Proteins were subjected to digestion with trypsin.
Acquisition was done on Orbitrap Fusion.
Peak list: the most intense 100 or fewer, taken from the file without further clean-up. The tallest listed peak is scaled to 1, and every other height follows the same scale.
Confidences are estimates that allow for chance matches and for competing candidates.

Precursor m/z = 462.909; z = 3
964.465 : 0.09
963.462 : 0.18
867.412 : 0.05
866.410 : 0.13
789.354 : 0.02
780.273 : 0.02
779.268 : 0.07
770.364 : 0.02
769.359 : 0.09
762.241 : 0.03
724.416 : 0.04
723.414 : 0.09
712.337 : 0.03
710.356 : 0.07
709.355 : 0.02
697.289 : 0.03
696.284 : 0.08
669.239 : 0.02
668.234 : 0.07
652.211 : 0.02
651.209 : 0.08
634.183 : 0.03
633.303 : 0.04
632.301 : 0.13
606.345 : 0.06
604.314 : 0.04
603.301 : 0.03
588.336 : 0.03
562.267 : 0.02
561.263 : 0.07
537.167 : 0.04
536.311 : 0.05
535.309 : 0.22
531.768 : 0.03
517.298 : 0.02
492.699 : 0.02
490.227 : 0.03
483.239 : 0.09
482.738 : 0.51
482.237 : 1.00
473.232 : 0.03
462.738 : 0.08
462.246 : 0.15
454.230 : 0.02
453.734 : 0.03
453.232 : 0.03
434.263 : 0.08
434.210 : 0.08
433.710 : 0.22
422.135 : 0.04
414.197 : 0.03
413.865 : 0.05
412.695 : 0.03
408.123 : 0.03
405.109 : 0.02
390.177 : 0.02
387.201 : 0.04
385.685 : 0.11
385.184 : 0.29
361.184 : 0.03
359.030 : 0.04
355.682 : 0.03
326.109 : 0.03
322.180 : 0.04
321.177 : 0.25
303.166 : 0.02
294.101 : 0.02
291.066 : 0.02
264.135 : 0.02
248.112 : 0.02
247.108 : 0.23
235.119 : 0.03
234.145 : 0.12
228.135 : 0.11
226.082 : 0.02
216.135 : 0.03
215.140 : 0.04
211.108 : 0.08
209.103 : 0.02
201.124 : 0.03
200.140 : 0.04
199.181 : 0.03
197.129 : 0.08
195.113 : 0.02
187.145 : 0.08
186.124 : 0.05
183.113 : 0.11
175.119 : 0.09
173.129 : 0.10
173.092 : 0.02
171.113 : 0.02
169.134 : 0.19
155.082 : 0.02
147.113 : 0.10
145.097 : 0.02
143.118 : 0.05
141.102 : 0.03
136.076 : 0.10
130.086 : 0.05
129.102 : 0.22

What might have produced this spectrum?
INPVPPHAAEGER - almost certain

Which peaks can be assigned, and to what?
482.237 y9++, 482.738 y9++ M+1, 385.184 y7++, 433.710 y8++, 963.462 y9, 866.410 y8, 632.301 y6, 228.135 b2, 385.685 y7++ M+1, 769.359 y7, 483.239 y9++ M+2, 964.465 y9 M+1, 175.119 y1, 434.210 y8++ M+1, 211.108 b2-NH3, 561.263 y5, 867.412 y8 M+1, 633.303 y6 M+1, 200.140 a2, 387.201 y11+++, 473.232 y9-H2O++, 490.227 y4, 531.768 y10++, 361.184 y3, 562.267 y5 M+1, 770.364 y7 M+1